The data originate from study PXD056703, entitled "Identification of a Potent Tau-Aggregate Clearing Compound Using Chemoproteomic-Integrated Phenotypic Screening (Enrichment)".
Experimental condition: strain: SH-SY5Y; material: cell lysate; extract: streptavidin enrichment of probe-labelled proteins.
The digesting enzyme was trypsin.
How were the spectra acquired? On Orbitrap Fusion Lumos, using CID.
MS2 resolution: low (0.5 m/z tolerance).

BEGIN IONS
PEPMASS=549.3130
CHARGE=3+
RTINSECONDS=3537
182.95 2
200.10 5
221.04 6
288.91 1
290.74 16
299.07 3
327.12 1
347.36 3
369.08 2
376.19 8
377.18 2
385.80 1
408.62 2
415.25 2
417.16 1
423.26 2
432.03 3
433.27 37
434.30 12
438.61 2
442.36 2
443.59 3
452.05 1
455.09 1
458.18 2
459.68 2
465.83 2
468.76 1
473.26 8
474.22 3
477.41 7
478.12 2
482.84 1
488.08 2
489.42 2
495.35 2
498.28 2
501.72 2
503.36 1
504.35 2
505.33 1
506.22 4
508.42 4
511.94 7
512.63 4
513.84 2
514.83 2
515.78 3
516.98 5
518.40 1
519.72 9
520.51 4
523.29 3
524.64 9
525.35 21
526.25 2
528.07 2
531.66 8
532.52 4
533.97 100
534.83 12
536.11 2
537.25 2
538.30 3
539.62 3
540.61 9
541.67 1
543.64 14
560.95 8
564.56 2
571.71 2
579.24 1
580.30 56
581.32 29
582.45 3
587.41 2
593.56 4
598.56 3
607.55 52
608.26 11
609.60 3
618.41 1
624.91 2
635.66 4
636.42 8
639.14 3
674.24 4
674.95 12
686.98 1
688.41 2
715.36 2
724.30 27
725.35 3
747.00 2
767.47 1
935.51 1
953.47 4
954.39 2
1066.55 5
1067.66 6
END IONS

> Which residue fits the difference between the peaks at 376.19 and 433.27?
Delta = 57.08; match: glycine (G) (residue mass 57.02).

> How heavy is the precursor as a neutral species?
The calculation (m/z − 1.00728) × 3 returns 1644.917 Da.

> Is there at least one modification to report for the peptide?
Modified: yes (a TMT 6/10/11-plex tag on K14).

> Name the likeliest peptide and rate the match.
AQVARPGGDTIFGK[TMT6plex] (99%)

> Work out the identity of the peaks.
200.10 b2 | 290.74 y3^2 | 299.07 b3 | 376.19 y1 | 377.18 y1 isotope | 433.27 y2 | 434.30 y2 isotope | 519.72 y13-H2O^3 | 524.64 b11-H2O^2 | 533.97 b11^2 | 543.64 precursor-H2O^3 | 560.95 y9^2 | 580.30 y3 | 581.32 y3 isotope | 607.55 b12^2 | 674.24 y11^2 | 724.30 y12^2 | 953.47 b10 | 954.39 b10 isotope | 1066.55 b11

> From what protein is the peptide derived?
Adenosine 5'-monophosphoramidase HINT1 (HINT1, P49773), residues 8 to 21.

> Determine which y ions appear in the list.
y1, y2, y3, y9, y11 and y12.

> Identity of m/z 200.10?
The peak at m/z 200.10 is the ion b2, which here means the first 2 residues (AQ), charge 1+.